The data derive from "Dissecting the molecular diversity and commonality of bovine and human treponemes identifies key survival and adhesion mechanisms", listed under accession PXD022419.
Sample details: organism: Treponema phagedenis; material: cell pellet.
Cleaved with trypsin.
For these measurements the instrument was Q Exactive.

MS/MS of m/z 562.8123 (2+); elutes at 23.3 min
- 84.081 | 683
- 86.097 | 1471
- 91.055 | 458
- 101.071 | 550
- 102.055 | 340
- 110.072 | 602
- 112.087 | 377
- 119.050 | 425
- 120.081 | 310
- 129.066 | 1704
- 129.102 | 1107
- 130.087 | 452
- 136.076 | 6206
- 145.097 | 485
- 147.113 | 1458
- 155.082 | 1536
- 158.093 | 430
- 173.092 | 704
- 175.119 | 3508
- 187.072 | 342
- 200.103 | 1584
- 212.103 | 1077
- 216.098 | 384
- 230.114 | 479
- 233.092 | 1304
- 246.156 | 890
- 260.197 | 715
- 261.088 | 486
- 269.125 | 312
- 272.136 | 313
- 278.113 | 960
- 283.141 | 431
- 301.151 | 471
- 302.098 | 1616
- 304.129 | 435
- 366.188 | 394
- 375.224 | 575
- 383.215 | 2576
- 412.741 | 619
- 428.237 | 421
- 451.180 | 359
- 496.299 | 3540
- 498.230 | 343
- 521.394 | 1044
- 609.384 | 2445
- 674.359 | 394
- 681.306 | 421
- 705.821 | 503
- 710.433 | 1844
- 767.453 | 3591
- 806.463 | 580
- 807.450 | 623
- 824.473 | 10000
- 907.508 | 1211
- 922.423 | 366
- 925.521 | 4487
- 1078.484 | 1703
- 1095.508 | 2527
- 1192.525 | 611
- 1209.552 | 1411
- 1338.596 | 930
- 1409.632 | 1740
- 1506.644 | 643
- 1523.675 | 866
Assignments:
y8 824.473
y9 925.521
y7 767.453
y4 496.299
y1 175.119
y3 383.215
y5 609.384
y6 710.433
b2 129.066
b3 200.103
internal AT-H2O 155.082
imm L/I 86.097
y9-H2O 907.508
internal GAT-H2O 212.103
y2 246.156
internal AT 173.092
y8-NH3 807.450
y8^2 412.741
imm H 110.072
y8-H2O 806.463
y7-H2O^2 375.224
a2 101.071
internal AT-CO 145.097
internal GAT 230.114
b4 301.151
b4-H2O 283.141
y1-NH3 158.093
y3-NH3 366.188
internal TGG 216.098
imm R-NH3 112.087
b7-H2O 498.230
First choice: AGATGGTILHAR [99%]
Modifications: none
Precursor error: +0.2 ppm
Further peaks fit a co-eluting peptide: YNAENPNWHDRDR (3+), giving b2 278.113, y8 1095.508, y9 1209.552, y10 1338.596, y11 1409.632, y12 1523.675